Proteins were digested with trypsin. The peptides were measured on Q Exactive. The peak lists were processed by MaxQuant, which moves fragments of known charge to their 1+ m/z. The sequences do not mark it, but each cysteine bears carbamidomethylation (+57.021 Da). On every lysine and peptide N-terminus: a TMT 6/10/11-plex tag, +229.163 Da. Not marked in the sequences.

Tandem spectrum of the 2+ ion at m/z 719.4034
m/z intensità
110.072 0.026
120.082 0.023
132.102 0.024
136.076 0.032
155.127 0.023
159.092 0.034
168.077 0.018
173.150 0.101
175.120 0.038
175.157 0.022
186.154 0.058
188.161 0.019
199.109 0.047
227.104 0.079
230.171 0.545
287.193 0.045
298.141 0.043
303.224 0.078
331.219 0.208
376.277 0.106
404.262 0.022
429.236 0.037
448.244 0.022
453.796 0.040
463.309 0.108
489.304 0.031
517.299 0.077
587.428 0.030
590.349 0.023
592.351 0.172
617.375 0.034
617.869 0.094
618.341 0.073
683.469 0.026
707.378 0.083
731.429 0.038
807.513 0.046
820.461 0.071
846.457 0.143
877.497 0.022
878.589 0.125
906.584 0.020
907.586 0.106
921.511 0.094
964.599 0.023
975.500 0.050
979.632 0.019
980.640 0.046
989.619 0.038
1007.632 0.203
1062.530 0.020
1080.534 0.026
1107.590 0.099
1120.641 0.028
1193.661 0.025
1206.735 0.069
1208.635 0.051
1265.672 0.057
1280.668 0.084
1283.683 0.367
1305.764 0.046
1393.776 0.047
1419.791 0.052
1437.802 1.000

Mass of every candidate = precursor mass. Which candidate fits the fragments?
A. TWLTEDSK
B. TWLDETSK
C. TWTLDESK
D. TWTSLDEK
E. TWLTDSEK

The answer is C. Ion matches (b and y): 10 for A, 8 for B, 14 for C, 8 for D and 10 for E.

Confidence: very strong, 99%
Assigned peaks: imm(W) (159.09); tag ion (230.17); a1 (303.22); b1 (331.22); y1 (376.28); y2 (463.31); a2 (489.30); b2 (517.30); a3 (590.35); y3 (592.35); b3 (618.34); y4 (707.38); b4 (731.43); y5 (820.46); b5 (846.46); y6 (921.51); b6 (975.50); b7 (1062.53); y7 (1107.59); p (1437.80)